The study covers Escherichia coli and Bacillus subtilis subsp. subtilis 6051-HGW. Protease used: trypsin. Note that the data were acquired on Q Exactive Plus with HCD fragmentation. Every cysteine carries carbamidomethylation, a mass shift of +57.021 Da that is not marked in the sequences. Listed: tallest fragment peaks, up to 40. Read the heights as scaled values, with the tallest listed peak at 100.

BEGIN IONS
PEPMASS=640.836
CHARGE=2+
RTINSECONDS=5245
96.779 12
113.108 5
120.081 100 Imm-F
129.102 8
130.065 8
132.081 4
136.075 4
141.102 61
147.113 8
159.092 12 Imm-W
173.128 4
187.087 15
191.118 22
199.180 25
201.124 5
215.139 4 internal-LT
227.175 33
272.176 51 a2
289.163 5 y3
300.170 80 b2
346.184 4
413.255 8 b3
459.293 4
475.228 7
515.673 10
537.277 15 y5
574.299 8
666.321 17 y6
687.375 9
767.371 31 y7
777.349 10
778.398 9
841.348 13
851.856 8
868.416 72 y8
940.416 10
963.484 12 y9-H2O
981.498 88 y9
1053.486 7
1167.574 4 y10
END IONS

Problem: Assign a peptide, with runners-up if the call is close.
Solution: IWLTTEFTGGR - 99%